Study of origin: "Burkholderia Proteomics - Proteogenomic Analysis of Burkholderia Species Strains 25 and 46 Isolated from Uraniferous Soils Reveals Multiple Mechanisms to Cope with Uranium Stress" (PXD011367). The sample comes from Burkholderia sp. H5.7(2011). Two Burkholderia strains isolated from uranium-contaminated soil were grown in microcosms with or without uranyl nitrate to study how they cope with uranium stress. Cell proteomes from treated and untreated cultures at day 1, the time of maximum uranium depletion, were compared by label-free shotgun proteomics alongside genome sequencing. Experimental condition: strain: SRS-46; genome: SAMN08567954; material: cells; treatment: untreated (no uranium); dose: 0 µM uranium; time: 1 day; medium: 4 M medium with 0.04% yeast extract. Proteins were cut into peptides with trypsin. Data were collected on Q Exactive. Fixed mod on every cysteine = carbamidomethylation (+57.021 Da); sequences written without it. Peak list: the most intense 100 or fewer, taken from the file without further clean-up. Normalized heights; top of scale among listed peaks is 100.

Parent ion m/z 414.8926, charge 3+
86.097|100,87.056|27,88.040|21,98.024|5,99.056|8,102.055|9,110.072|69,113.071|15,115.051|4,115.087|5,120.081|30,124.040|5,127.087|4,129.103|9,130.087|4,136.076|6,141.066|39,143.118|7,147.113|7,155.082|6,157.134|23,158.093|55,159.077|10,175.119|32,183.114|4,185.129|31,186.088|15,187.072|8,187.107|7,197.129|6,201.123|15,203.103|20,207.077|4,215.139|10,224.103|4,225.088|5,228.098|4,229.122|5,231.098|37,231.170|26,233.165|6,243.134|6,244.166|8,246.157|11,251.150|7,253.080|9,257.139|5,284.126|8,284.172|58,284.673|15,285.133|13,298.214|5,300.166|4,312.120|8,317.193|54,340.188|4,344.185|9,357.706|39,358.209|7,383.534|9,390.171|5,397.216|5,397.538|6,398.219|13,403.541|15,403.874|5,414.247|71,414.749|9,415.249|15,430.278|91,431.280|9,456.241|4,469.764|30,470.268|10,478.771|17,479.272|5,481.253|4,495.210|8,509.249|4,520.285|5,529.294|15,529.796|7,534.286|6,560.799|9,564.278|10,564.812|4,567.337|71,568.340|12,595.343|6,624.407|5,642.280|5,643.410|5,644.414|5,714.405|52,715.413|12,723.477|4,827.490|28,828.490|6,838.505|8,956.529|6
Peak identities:
175.119	y1 +R
246.157	y2 +A
317.193	y3 +A
430.278	y4 +L
567.337	y5 +H
284.172	y5^2
714.405	y6 +F
357.706	y6^2
827.490	y7 +L
956.529	y8 +E
478.771	y8^2
529.294	y9^2 +T
564.812	y10^2 +A
186.088	b2 +NA
300.166	y3-17
469.764	y8-18^2
520.285	y9-18^2
87.056	a1
158.093	a2
157.134	int. LA-28
185.129	int. LA
203.103	int. TE-28
215.139	int. EL-28
231.098	int. TE
243.134	int. EL
251.150	int. HL
257.139	int. FH-28
285.133	int. FH
398.219	int. LFH
86.097	imm(L/I)
102.055	imm(E)
110.072	imm(H)
120.081	imm(F)
284.673	y5^2 M+1
358.209	y6^2 M+1
431.280	y4 M+1
470.268	y8-18^2 M+1
479.272	y8^2 M+1
529.796	y9^2 M+1
568.340	y5 M+1
715.413	y6 M+1
828.490	y7 M+1
Likeliest peptide: NATELFHLAAR
Chance of being right: 0.99
PTMs: none | Formula: C55H87N17O16 | Precursor mass error: +3.5 ppm | Explained intensity: 67% | Cleavages seen: 10 of 10 | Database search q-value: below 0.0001